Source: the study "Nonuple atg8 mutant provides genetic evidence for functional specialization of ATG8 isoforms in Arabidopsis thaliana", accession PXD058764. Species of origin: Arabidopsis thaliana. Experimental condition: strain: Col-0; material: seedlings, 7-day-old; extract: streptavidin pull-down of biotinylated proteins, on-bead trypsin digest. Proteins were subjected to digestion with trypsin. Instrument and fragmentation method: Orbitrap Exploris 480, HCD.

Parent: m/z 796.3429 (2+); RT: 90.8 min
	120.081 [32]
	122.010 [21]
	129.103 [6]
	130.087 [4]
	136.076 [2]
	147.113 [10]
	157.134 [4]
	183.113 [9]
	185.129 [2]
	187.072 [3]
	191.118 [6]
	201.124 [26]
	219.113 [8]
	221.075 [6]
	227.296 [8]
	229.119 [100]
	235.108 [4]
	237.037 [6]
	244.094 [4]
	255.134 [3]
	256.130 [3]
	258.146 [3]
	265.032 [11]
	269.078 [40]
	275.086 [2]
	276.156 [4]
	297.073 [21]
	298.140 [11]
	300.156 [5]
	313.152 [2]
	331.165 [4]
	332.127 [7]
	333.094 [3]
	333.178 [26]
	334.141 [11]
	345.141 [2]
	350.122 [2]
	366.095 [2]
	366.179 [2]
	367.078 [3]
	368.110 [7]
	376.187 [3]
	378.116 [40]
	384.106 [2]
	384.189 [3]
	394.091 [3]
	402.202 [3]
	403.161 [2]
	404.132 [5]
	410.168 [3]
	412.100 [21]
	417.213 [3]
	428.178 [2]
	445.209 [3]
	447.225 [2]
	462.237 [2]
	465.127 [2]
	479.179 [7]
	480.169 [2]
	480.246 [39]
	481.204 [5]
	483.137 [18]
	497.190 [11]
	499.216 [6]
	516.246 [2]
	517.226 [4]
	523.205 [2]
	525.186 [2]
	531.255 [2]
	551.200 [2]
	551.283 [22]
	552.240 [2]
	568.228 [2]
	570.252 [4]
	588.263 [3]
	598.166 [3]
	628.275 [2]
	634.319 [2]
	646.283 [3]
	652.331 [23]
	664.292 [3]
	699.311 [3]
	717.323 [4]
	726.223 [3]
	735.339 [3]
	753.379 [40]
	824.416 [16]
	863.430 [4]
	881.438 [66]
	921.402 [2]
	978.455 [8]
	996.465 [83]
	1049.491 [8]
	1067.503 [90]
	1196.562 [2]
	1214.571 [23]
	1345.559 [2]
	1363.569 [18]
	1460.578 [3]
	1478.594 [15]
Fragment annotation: 120.081 Imm-F, 129.103 y1-H2O, 130.087 y1-NH3, 147.113 y1, 187.072 internal AD, 191.118 internal FA-CO, 201.124 a2, 219.113 internal FA, 229.119 b2, 237.037 internal DC(mmts)-CO, 244.094 internal ADG, 258.146 y2-H2O, 265.032 internal DC(mmts), 269.078 internal C(mmts)F-CO, 276.156 y2, 297.073 internal C(mmts)F, 331.165 internal GATT, 333.178 y3, 334.141 internal FAD, 345.141 internal DGAT, 350.122 a3, 368.110 internal C(mmts)FA, 378.116 b3, 412.100 internal DC(mmts)F, 462.237 y4-H2O, 480.246 y4, 483.137 internal DC(mmts)FA, 497.190 a4, 525.186 b4, 551.283 y5, 634.319 y6-H2O, 652.331 y6, 753.379 y7, 824.416 y8, 863.430 y9-H2O, 881.438 y9, 978.455 y10-H2O, 996.465 y10, 1049.491 y11-H2O, 1067.503 y11, 1196.562 y12-H2O, 1214.571 y12, 1345.559 y13-H2O, 1363.569 y13, 1460.578 y14-H2O, 1478.594 y14
Proposed peptide: IDC(mmts)FADGATTAFGEK (confident)
Elemental formula: C68H102N16O24S2; Monoisotopic mass: 1590.6694 Da; Mass error: +1.1 ppm; Bonds covered: 14 of 14; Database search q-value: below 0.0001; Order taken from the database: none